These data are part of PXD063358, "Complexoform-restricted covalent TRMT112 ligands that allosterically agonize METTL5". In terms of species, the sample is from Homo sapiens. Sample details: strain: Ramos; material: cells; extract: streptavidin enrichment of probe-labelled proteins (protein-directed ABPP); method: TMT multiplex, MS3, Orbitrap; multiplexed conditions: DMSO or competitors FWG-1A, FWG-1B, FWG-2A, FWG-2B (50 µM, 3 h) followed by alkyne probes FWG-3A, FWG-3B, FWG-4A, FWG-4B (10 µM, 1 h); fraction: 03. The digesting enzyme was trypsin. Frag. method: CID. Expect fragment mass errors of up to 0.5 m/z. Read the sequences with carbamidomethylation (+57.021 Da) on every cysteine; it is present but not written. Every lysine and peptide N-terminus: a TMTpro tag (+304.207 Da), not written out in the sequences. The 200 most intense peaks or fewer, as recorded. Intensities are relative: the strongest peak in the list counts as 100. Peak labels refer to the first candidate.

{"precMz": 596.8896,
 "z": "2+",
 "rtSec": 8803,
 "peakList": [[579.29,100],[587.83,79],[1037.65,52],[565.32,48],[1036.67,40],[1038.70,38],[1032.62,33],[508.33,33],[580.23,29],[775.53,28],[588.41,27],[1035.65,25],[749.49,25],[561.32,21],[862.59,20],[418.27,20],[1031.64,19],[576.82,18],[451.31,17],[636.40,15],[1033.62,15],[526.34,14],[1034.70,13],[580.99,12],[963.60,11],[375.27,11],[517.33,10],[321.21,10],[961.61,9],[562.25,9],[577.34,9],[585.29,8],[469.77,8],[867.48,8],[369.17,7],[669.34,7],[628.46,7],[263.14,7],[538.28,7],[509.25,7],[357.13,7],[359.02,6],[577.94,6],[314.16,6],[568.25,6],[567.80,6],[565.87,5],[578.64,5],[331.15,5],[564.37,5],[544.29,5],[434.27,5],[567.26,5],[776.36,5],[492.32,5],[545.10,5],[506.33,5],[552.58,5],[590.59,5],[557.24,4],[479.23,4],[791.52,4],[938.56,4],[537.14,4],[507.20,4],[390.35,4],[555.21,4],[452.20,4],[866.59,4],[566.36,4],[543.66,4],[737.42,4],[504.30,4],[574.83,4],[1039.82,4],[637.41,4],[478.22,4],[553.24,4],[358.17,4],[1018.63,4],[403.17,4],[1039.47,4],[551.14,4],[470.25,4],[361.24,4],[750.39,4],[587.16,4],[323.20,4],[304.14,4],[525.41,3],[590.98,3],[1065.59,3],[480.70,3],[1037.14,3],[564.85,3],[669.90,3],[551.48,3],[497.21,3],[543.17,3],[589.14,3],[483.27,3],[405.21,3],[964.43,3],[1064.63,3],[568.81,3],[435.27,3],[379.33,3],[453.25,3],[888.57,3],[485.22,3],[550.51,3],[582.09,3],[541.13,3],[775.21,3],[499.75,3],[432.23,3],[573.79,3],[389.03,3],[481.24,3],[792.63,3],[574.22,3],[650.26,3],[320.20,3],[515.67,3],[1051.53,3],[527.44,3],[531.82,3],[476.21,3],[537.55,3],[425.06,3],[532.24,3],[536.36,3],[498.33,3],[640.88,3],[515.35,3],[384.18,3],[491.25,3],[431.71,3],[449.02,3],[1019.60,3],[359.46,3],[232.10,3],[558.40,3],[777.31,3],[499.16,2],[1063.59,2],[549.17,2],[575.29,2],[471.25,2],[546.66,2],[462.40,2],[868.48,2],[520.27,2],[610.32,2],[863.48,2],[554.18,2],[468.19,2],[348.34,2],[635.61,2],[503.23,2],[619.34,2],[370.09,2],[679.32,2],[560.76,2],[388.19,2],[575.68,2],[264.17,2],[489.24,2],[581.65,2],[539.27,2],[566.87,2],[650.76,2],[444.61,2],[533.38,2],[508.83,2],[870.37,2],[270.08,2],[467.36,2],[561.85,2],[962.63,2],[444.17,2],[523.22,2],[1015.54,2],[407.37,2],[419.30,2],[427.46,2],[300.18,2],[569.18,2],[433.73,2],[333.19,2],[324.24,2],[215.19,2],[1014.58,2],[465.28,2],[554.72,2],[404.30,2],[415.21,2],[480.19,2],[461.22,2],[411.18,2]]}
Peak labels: 232.10 [y2 +GR]; 628.46 [y6]; 775.53 [y7 +F]; 418.27 [b1 +L]; 565.32 [b2 +F]; 636.40 [b3 +A]; 749.49 [b4 +I]; 862.59 [b5 +I]; 961.61 [b6 +V]; 1018.63 [b7 +G]; 390.35 [a1]; 587.83 [parent-H2O(2+)]; 419.30 [b1 iso1]; 637.41 [b3 iso1]; 750.39 [b4 iso1]; 776.36 [y7 iso1]; 863.48 [b5 iso1]; 962.63 [b6 iso1]; 1019.60 [b7 iso1]
Proposed peptides:
1. LFAIIVGR (prob. 0.99)
Chemical formula: C51[13C]7H98N12[15N]2O12
Precursor error: -1.5 ppm
Cleavages seen: 7 of 7
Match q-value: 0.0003
Species: Homo sapiens